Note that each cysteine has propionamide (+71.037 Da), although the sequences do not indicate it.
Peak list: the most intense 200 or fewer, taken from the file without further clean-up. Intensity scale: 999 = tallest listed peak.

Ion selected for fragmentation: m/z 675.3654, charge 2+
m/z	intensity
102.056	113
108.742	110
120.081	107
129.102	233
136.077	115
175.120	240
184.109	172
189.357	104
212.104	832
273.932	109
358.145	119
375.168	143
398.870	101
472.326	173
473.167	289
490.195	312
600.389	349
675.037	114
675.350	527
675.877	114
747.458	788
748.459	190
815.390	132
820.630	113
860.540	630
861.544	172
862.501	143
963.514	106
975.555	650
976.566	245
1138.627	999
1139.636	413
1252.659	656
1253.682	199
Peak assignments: 120.081 -> imm. F; 136.077 -> imm. Y; 175.120 -> y1; 184.109 -> a2; 212.104 -> b2; 358.145 -> b3-17; 375.168 -> b3; 472.326 -> y4; 473.167 -> b4-17; 490.195 -> b4; 600.389 -> y5; 747.458 -> y6; 748.459 -> y6 iso1; 860.540 -> y7; 861.544 -> y7 iso1; 975.555 -> y8; 976.566 -> y8 iso1; 1138.627 -> y9; 1139.636 -> y9 iso1
Leading candidate: PNYDLFQLAIR
ID confidence: almost certain, 99%
Next best: -
PTMs: none; Monoisotopic mass: 1348.7139 Da; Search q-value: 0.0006; Neutral mass: 1348.716 Da; Peptide ends: one end was not made by the enzyme; Residues whose order the peaks leave open: P1-N2, L8-I10

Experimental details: organism=Desulfofundulus sp. TPOSR. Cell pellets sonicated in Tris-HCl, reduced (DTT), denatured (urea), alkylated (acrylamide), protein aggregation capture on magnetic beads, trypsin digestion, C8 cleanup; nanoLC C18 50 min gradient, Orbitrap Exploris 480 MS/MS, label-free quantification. The digestion used trypsin. Run on Orbitrap Exploris 480, fragmented with HCD.